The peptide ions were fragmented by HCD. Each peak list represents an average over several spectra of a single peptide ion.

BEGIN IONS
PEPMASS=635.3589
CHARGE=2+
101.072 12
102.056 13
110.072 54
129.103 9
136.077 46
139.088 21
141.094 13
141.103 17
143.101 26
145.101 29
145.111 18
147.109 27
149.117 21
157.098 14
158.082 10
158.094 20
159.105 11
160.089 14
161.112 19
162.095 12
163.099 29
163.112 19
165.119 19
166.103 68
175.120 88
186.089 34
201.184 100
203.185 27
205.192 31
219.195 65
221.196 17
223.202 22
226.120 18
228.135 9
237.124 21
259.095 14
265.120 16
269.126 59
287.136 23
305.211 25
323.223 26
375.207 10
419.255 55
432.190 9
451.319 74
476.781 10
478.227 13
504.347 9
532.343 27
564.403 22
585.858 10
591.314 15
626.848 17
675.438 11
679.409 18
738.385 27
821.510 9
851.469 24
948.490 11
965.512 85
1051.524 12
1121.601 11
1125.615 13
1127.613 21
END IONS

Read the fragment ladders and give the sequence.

The neutral mass calculated from the precursor m/z 635.3589 and charge 2+ is 1268.703 Da.

Starting from water plus a proton (19.018), the y series reads from the C-terminus:
y1 175.120: +156.102 = R
y 478.227: +303.107 = a gap, not read here
y 591.314: +113.087 = L/I
y 738.385: +147.071 = F
y 851.469: +113.084 = L/I
The whole peptide (MH+) lies 418.24 above the last y ion, matching N with the terminal +304.21

The b ions, taken from the N-terminus, build up from a proton (1.007):
b1 419.255: +418.248 = N with the terminal +304.21
b2 532.343: +113.088 = L/I
b3 679.409: +147.066 = F

From these steps alone: [iTRAQ8plex]-NLFL[gap 303.107]R. L stands for leucine or isoleucine, which have the same mass.

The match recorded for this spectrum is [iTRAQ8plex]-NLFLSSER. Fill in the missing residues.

The gap of 303.107 is SSE, calculated 303.107.
Whole peptide: calculated 1268.703 Da, measured 1268.703.

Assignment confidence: 0.99
Matched peaks: 175.120 y_1, 478.227 y_4, 591.314 y_5, 738.385 y_6, 851.469 y_7, 419.255 b_1, 532.343 b_2, 679.409 b_3, 158.094 y_1-NH3, 287.136 y_2-NH3, 504.347 a_2, 626.848 prec-NH3^2+, 102.056 imm(E), 305.211 whole tag